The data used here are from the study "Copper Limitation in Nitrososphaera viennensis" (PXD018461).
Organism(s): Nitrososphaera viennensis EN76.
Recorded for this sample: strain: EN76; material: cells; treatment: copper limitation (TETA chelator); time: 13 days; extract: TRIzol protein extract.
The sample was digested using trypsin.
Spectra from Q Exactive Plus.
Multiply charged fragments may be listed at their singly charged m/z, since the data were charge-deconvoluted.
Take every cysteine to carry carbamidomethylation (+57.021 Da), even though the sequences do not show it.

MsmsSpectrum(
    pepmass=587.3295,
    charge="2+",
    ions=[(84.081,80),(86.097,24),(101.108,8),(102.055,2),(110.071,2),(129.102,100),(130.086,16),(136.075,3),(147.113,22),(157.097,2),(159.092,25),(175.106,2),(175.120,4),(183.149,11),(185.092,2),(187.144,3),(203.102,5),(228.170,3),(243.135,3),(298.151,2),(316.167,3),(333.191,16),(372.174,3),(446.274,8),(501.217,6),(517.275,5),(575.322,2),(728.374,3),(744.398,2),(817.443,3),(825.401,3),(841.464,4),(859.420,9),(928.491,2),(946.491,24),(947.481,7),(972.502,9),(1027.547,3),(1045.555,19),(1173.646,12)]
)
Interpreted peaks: 84.08 is K-NH3 immonium, 86.10 is L/I immonium, 101.11 is a1, 102.06 is E immonium, 129.10 is y1-H2O, 130.09 is y1-NH3, 147.11 is y1, 159.09 is W immonium, 228.17 is b2, 316.17 is y2-NH3, 333.19 is y2, 372.17 is int EEL, 446.27 is y3, 501.22 is int EELE, 575.32 is y4, 728.37 is b6, 817.44 is y6, 841.46 is b7, 946.49 is y7, 1027.55 is b8, 1045.56 is y8, 1173.65 is prec
Top hit: KVEELELWK
How sure: confident, 99%
Modifications: none | Theoretical neutral mass: 1172.6441 Da | Mass error: +0.3 ppm | Explained intensity: 83% | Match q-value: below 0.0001 | Taxon: Nitrososphaera viennensis